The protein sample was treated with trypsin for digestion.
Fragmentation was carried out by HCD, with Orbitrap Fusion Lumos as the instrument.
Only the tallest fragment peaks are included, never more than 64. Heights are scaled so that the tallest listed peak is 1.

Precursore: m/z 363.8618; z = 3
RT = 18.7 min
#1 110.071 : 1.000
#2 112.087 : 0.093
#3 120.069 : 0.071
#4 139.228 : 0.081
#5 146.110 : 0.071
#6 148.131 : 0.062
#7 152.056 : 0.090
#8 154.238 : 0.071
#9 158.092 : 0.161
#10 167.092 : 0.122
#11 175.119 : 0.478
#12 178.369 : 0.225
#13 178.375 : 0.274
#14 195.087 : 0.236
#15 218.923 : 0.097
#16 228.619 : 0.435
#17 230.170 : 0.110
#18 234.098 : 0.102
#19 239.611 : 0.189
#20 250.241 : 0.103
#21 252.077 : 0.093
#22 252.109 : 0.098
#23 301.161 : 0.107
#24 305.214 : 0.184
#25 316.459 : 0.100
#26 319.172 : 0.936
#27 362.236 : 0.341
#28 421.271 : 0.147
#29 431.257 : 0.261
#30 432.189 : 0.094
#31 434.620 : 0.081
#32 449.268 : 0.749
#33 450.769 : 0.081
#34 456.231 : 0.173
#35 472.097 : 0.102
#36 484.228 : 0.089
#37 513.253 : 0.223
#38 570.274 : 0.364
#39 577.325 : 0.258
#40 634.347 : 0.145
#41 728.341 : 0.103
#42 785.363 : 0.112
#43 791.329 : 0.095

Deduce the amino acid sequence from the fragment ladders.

Neutral mass 1088.564 Da (precursor m/z 363.8618, 3+).

y series from the C-terminal end, starting value H2O + H+ (19.018):
y1 175.119: +156.101 = R
y3 319.172: +144.053 = a gap that could be G + S
y4 456.231: +137.059 = H
y5 513.253: +57.022 = G
y6 570.274: +57.021 = G
y8 728.341: +158.067 = a gap that could be A + S, or G + T
From the end of the y ladder to the whole peptide (MH+): 361.23 = G with the terminal +304.21

b fragments, read from the N-terminus, starting with one proton (1.007):
b1 362.236: +361.229 = G with the terminal +304.21
b2 449.268: +87.032 = S
b 577.325: +128.057 = a gap that could be Q, or A + G
b 634.347: +57.022 = G

b 449.268 plus y 570.274 differs from the neutral mass plus two protons by 71.04 = A

These singly charged ions give only part of the sequence: [+304.2071]-GSAGGH[144.053 Da]R.

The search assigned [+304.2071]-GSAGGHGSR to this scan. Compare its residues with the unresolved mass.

The gap of 144.053 is GS, calculated 144.053.
The peptide's calculated mass is 1088.565 Da.

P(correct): 0.99
Assignments:
110.071  H immonium
112.087  R-NH3 immonium
158.092  y1-NH3
167.092  internal-GH-CO
175.119  y1
195.087  internal-GH
228.619  y4++
252.109  internal-GGH
301.161  y3-H2O
305.214  intact tag
319.172  y3
362.236  b1
421.271  a2
431.257  b2-H2O
449.268  b2
456.231  y4
513.253  y5
570.274  y6
577.325  b4
634.347  b5
728.341  y8